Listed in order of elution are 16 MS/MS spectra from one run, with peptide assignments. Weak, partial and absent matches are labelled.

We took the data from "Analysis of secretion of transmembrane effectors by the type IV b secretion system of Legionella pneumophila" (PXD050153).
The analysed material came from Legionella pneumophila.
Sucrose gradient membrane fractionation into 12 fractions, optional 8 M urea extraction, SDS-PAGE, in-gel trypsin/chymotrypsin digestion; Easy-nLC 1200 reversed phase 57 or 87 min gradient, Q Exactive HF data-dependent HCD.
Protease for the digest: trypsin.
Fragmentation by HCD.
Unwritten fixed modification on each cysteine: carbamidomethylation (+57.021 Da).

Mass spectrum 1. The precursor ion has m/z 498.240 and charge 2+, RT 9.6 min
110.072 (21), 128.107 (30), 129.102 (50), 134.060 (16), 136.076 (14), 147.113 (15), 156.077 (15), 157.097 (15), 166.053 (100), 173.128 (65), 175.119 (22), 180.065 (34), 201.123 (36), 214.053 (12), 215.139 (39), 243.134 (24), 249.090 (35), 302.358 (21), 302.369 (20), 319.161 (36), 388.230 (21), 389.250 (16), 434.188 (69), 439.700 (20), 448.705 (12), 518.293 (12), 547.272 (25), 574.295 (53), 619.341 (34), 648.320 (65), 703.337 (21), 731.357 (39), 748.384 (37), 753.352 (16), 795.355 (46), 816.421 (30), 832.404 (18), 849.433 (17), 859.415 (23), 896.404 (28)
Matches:
#1 VTM[Oxidation]TLN[Deamidated]GDK (0.99)
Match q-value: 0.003
Fragment ions: y_1-H2O 129.102, y_1 147.113, a_2 173.128, b_2 201.123, y_3 319.161, y_4 434.188, y_8-H2O^2+ 439.700, y_8^2+ 448.705, y_5 547.272, y_6 648.320, y_7-CH4SO 731.357, y_7 795.355, y_8-CH4SO 832.404, y_8 896.404

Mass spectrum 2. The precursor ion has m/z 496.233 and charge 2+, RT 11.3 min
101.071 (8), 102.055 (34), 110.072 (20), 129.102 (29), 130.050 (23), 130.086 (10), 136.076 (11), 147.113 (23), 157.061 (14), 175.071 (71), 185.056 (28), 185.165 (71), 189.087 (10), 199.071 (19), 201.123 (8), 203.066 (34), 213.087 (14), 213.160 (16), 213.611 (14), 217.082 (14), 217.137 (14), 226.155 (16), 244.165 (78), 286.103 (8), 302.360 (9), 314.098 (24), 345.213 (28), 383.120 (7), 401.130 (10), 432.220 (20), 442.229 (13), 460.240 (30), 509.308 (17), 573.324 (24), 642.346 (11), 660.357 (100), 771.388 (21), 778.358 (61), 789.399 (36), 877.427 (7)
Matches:
#1 DSQ[Deamidated]SIDTPK (0.99)
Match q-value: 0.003
Fragment ions: y_1-H2O 129.102, y_1-NH3 130.086, y_1 147.113, a_2 175.071, b_2-H2O 185.056, internal-SQ[Deamidated]-CO 189.087, internal-SQ[Deamidated]-H2O 199.071, internal-SI 201.123, b_2 203.066, internal-SQ[Deamidated] 217.082, y_2-H2O 226.155, y_2 244.165, b_3-H2O 314.098, y_3 345.213, b_4-H2O 401.130, y_4-H2O 442.229, y_4 460.240, y_5 573.324, y_6-H2O 642.346, y_6 660.357, y_7-H2O 771.388, y_7 789.399

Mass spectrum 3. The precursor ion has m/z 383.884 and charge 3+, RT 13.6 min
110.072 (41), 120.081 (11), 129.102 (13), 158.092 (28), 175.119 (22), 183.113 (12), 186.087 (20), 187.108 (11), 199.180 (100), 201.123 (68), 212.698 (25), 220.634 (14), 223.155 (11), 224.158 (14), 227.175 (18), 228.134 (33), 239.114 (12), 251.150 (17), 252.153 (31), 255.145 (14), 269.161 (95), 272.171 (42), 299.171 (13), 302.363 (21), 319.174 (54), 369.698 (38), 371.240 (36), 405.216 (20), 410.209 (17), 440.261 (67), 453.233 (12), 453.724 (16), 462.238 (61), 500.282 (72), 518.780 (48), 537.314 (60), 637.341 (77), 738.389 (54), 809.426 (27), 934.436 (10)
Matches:
#1 ILNATHEVPR (0.99)
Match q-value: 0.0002
Fragment ions: immonium H 110.072, y_1-NH3 158.092, y_1 175.119, internal-NA 186.087, a_2 199.180, b_2 227.175, internal-LN 228.134, internal-TH 239.114, y_2-NH3 255.145, y_2 272.171, internal-LNA 299.171, y_5^2+ 319.174, y_6^2+ 369.698, y_3 371.240, y_7^2+ 405.216, y_8-H2O^2+ 453.233, y_8-NH3^2+ 453.724, y_8^2+ 462.238, y_4 500.282, y_9^2+ 518.780, y_5 637.341, y_6 738.389, y_7 809.426

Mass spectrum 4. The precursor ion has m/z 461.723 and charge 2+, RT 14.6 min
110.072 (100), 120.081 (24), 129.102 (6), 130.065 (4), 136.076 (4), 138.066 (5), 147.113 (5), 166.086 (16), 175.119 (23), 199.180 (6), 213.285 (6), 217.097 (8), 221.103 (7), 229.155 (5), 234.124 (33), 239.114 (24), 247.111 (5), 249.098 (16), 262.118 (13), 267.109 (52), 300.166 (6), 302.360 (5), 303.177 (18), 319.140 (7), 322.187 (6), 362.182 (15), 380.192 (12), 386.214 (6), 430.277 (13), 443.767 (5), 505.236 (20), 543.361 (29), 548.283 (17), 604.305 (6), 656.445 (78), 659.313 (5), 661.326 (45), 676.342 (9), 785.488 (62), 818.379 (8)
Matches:
#1 NFGVSDAGR (0.99)
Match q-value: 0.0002
Fragment ions: immonium F 120.081, y_1 175.119, a_2 234.124, b_2 262.118, y_3 303.177, b_3 319.140, b_5 505.236, y_6 604.305, y_7 661.326

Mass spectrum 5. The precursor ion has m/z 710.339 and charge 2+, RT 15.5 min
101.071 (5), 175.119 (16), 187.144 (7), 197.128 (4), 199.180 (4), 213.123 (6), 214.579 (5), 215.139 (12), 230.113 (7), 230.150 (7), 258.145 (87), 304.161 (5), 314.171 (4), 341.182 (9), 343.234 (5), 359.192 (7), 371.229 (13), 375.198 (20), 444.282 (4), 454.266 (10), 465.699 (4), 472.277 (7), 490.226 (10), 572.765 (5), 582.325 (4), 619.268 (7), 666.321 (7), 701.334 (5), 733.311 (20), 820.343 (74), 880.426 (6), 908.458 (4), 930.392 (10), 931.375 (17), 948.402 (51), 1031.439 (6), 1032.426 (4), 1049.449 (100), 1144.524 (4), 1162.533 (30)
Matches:
#1 SGILTQSNEDAER (0.99)
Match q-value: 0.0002
Fragment ions: immonium Q 101.071, y_1 175.119, internal-LT-CO 187.144, internal-LT-H2O 197.128, internal-LT 215.139, internal-TQ 230.113, a_3 230.150, b_3 258.145, y_2 304.161, a_4 343.234, b_4 371.229, y_3 375.198, a_5 444.282, b_5-H2O 454.266, y_8-H2O^2+ 465.699, b_5 472.277, y_4 490.226, y_10-H2O^2+ 572.765, b_6-H2O 582.325, y_5 619.268, precursor-H2O^2+ 701.334, y_6 733.311, y_7 820.343, y_8-H2O 930.392, y_8-NH3 931.375, y_8 948.402, y_9-H2O 1031.439, y_9-NH3 1032.426, y_9 1049.449, y_10-H2O 1144.524, y_10 1162.533

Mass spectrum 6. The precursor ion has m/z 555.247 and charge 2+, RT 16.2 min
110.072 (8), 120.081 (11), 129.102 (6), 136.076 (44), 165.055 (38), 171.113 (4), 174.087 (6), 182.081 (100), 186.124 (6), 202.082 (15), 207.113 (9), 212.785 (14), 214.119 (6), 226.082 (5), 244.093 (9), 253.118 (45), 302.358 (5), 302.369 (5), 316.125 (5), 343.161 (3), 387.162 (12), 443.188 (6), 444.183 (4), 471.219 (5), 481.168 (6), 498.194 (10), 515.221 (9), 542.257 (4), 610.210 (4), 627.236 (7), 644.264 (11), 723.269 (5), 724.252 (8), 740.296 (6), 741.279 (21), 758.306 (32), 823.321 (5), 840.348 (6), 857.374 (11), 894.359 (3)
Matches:
#1 NSNAGAENVAY (0.99)
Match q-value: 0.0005
Fragment ions: immonium Y 136.076, internal-VA 171.113, a_2 174.087, y_1 182.081, internal-NV-CO 186.124, b_2 202.082, internal-NV 214.119, internal-EN-H2O 226.082, internal-EN 244.093, y_2 253.118, b_3 316.125, internal-ENV 343.161, b_4 387.162, b_5 444.183, b_6-NH3 498.194, b_6 515.221, b_7-NH3 627.236, b_7 644.264, b_8-H2O 740.296, b_8-NH3 741.279, b_8 758.306, b_9-NH3 840.348, b_9 857.374

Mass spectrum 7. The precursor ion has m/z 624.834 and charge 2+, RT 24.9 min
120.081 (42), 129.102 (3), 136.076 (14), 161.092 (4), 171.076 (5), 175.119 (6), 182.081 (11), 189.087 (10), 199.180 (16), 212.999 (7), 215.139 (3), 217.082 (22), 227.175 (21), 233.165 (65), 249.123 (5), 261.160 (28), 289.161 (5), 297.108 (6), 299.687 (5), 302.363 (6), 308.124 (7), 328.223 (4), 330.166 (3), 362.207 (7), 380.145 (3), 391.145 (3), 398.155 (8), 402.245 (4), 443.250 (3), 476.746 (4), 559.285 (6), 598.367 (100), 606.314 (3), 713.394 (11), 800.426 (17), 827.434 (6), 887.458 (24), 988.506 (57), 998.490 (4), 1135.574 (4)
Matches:
#1 LFTSSDPVINR (0.99)
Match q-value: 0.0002
Fragment ions: immonium F 120.081, internal-TS-CO 161.092, internal-TS-H2O 171.076, y_1 175.119, internal-TS 189.087, a_2 233.165, internal-FT 249.123, b_2 261.160, y_2 289.161, y_5^2+ 299.687, b_3 362.207, internal-TSSD 391.145, y_3 402.245, y_10-H2O^2+ 559.285, y_5 598.367, y_6 713.394, y_7 800.426, y_8 887.458, y_9 988.506, y_10 1135.574

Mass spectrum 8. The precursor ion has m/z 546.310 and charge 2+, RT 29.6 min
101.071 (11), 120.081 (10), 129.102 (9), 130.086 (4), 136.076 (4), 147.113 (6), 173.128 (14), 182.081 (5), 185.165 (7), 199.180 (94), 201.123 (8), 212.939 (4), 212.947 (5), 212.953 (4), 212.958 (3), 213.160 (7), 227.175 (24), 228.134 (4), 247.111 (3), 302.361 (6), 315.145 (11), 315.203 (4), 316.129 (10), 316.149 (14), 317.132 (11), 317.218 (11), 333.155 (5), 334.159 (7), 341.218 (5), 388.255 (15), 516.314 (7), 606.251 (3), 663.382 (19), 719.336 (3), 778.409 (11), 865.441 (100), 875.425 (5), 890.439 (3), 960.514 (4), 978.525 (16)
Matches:
#1 LLSDFQAGLK (0.99)
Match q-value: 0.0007
Fragment ions: immonium Q 101.071, immonium F 120.081, y_1-H2O 129.102, y_1-NH3 130.086, y_1 147.113, internal-LS-CO 173.128, a_2 199.180, internal-LS 201.123, b_2 227.175, internal-LSD 316.149, y_3 317.218, y_4 388.255, y_5 516.314, y_6 663.382, y_7 778.409, y_8 865.441, y_9-H2O 960.514, y_9 978.525

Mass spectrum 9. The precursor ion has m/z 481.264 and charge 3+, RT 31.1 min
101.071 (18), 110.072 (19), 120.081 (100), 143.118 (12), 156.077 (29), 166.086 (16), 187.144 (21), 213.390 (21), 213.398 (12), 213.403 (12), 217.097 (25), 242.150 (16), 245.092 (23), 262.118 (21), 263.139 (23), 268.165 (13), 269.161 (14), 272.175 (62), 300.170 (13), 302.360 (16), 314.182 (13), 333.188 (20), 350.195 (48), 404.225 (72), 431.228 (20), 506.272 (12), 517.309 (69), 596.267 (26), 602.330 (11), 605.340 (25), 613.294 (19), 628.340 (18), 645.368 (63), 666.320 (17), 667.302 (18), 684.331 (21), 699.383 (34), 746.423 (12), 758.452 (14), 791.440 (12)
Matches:
#1 QALDNAAIQIATGR (0.90)
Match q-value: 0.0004
Fragment ions: a_1 101.071, y_6-H2O^2+ 314.182, y_3 333.188, y_4 404.225, y_5 517.309, b_6-NH3 596.267, b_6 613.294, y_6-NH3 628.340, y_6 645.368, b_7-H2O 666.320, b_7-NH3 667.302, b_7 684.331, y_7 758.452

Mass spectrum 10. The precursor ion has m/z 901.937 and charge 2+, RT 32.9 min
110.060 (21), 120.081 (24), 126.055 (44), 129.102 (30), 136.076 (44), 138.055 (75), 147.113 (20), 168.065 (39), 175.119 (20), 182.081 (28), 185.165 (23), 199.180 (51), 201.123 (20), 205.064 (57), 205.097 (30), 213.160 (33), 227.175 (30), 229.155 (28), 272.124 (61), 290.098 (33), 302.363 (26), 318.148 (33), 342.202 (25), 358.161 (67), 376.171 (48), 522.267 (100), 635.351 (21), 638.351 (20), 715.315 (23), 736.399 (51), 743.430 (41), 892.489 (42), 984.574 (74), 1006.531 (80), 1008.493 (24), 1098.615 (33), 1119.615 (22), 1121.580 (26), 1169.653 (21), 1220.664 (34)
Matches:
#1 SSDYETINGVTLPSYR with an M+1 precursor (0.99)
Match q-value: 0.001
Fragment ions: immonium Y 136.076, y_1 175.119, b_3 290.098, y_4 522.267, y_5 635.351, y_6 736.399, y_8 892.489, y_9 1006.531, y_10 1119.615, y_11 1220.664

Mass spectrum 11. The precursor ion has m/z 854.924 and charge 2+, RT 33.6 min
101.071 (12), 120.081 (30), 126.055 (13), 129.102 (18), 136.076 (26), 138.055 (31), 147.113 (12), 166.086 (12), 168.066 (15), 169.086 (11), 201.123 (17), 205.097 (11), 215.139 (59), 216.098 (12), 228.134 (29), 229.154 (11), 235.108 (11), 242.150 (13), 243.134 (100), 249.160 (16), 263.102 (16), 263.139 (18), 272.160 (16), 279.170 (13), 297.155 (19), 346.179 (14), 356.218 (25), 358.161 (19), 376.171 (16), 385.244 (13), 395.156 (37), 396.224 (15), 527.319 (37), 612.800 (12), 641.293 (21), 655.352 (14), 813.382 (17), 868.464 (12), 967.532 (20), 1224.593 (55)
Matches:
#1 VE[Methyl]LEPSQVTMGETFK (0.40)
Fragment ions: immonium Q 101.071, immonium F 120.081, y_1-H2O 129.102, y_1 147.113, a_2 215.139, b_2 243.134, b_3 356.218, y_11^2+ 612.800, y_7 813.382, y_11 1224.593

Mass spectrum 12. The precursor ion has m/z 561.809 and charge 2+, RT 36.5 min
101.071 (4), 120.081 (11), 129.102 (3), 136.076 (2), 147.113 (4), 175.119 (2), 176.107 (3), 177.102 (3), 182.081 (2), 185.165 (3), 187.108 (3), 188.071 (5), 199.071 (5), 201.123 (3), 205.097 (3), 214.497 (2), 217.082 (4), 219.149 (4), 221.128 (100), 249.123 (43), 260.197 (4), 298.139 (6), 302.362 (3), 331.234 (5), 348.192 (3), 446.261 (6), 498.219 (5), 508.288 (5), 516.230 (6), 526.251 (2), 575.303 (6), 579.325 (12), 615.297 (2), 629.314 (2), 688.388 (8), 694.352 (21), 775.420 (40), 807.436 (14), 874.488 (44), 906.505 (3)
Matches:
#1 TFVSLEDALK (0.90)
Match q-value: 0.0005
Fragment ions: immonium F 120.081, y_1-H2O 129.102, y_1 147.113, internal-VS 187.108, internal-SL 201.123, a_2 221.128, b_2 249.123, y_2 260.197, y_3 331.234, b_3 348.192, y_4 446.261, y_5 575.303, y_6 688.388, y_7 775.420, y_8 874.488

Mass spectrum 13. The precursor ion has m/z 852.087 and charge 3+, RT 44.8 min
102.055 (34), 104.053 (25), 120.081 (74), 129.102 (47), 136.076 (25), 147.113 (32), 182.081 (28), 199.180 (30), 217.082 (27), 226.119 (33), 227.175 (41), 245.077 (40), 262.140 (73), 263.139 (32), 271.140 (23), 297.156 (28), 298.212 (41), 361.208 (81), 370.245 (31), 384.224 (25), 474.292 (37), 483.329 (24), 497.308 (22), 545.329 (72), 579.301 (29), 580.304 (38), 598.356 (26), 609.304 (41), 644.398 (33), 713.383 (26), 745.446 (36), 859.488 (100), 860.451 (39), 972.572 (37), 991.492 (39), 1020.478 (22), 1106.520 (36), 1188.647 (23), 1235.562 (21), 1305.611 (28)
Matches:
#1 KQILDDFMDEEDTLNTVAIVDK with an M+2 precursor (0.99)
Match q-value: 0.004
Fragment ions: immonium E 102.055, immonium M 104.053, b_2-H2O^2+ 120.081, y_1-H2O 129.102, y_1 147.113, internal-IL-CO 199.180, internal-DT 217.082, internal-IL 227.175, internal-DE 245.077, y_2 262.140, y_3 361.208, b_3 370.245, y_4 474.292, b_4 483.329, y_5 545.329, b_5 598.356, y_6 644.398, b_6 713.383, y_7 745.446, y_8 859.488, b_7 860.451, y_9 972.572, b_8 991.492, b_9 1106.520, y_11 1188.647, b_10 1235.562

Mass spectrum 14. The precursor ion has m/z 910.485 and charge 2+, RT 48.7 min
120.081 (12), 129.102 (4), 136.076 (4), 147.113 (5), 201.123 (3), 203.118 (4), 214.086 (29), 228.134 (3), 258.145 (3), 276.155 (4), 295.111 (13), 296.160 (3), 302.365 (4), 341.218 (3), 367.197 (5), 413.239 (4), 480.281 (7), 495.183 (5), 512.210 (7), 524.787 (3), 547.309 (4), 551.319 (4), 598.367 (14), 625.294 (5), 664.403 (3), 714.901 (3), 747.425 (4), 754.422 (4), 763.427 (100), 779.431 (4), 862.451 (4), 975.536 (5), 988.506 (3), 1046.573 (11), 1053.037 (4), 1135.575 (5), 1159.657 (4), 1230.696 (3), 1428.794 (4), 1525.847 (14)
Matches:
#1 FM[Oxidation]PPTAIAIDSISALEK (0.90)
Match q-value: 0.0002
Fragment ions: immonium F 120.081, y_1-H2O 129.102, y_1 147.113, internal-SI 201.123, y_2-H2O 258.145, y_2 276.155, b_2 295.111, internal-PPT 296.160, internal-PPTA 367.197, internal-IAID 413.239, internal-PPTAI 480.281, y_5 547.309, internal-PPTAIA 551.319, y_14^2+ 714.901, y_7 747.425, y_15-H2O^2+ 754.422, y_15^2+ 763.427, y_8 862.451, y_9 975.536, y_10 1046.573, y_11 1159.657, y_12 1230.696, y_14 1428.794, y_15 1525.847

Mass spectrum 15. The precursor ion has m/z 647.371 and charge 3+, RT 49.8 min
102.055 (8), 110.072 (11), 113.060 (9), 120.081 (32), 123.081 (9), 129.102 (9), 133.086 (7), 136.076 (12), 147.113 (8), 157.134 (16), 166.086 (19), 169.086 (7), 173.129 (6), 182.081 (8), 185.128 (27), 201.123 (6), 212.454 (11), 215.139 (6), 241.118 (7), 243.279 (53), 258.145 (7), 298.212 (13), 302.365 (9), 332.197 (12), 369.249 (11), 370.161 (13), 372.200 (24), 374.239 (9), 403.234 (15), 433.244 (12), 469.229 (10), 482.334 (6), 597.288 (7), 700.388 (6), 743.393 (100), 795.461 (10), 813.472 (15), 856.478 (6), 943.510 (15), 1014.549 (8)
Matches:
#1 LALALTSE[Methyl]LASLPE[Methyl]EVQK (0.45)
#2 LALALTSE[Methyl]LASLPEE[Methyl]VQK (0.45)
Fragment ions under the best match: immonium E 102.055, y_1-H2O 129.102, y_1 147.113, a_2 157.134, internal-SL-CO 173.129, b_2 185.128, internal-SL 201.123, internal-LT 215.139, internal-PE[Methyl] 241.118, y_2-NH3 258.145, b_3 298.212, b_4 369.249, internal-PE[Methyl]E 370.161, y_6^2+ 372.200, y_3 374.239, internal-PE[Methyl]EV 469.229, b_5 482.334, internal-PE[Methyl]EVQ 597.288, y_6 743.393, b_8-H2O 795.461, b_8 813.472, y_7 856.478, y_8 943.510, y_9 1014.549

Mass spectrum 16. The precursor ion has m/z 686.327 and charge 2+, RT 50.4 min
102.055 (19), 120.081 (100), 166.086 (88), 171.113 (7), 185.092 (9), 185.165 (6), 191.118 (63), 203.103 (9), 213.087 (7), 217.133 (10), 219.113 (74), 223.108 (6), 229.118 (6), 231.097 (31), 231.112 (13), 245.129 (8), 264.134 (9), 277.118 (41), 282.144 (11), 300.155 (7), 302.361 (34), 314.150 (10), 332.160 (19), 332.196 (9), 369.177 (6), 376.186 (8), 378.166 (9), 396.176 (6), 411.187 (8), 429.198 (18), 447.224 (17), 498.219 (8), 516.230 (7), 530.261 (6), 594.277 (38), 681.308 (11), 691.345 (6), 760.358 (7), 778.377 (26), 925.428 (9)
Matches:
#1 AFLDPFSPTTEF (0.99)
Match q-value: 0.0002
Fragment ions: immonium E 102.055, immonium F 120.081, y_1 166.086, internal-SP 185.092, a_2 191.118, internal-TT 203.103, internal-DP 213.087, internal-PF-CO 217.133, b_2 219.113, internal-LD 229.118, internal-TE 231.097, internal-PF 245.129, y_2-H2O 277.118, internal-PTT-H2O 282.144, internal-PTT 300.155, internal-PFS-H2O 314.150, internal-PFS 332.160, b_3 332.196, internal-FLD 376.186, y_3-H2O 378.166, y_3 396.176, internal-PTTE 429.198, b_4 447.224, internal-PFSPT 530.261, y_5 594.277, y_6 681.308, b_6 691.345, b_7 778.377, y_8 925.428